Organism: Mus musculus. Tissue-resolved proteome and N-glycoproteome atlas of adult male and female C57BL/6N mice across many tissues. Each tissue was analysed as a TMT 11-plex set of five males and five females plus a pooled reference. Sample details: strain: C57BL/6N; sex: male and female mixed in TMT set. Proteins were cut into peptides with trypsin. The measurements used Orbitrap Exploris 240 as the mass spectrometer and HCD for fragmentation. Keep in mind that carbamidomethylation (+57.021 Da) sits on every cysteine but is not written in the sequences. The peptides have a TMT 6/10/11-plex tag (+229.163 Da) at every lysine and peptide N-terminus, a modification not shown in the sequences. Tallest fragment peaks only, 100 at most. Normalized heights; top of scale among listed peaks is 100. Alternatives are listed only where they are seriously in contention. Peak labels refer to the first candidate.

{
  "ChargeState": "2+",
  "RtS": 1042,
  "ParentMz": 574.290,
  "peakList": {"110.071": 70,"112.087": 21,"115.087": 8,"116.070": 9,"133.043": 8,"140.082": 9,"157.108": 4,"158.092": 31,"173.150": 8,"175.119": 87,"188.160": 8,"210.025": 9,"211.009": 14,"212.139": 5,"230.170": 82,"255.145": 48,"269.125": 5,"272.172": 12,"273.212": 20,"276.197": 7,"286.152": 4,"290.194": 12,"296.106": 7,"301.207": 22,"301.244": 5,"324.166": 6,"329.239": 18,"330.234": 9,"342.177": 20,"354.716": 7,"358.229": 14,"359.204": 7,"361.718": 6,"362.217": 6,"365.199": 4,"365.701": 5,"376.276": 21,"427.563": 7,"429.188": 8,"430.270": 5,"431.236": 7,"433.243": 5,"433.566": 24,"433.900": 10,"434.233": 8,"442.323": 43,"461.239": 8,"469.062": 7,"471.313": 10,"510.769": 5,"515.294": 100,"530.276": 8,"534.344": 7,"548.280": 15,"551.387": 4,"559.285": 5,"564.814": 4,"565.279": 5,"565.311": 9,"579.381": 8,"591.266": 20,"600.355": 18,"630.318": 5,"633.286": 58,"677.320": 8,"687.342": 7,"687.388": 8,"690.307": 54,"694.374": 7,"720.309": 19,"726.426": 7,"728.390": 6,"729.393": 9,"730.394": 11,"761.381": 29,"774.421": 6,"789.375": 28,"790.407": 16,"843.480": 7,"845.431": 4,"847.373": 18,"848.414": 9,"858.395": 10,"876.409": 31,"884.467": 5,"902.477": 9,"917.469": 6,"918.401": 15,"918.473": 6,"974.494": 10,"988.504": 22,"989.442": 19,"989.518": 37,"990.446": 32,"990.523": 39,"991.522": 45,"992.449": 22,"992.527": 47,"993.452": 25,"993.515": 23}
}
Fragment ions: y1 +R 175.119, y2 +P 272.172, y3 +S 359.204, y5 +GV 515.294, y6 +D 630.318, y7 +G 687.342, y8 +C 847.373, b1 +A 301.207, b2 +C 461.239, b4 +GD 633.286, b5 +G 690.307, b6 +V 789.375, b7 +S 876.409, y1-H2O 157.108, y1-NH3 158.092, y2-NH3 255.145, y3-NH3 342.177, b7-H2O 858.395, a1 273.212, a2 433.243, a6 761.381, a7 848.414, p-H2O(2+) 565.279, imm R-NH3 112.087, imm C(cam) 133.043, tag ion 230.170
Candidates:
1. ACGDGVSPR (confidence 99%)
Elemental formula: C43[13C]4H79N14[15N]O16S; Cleavages seen: 8 of 8; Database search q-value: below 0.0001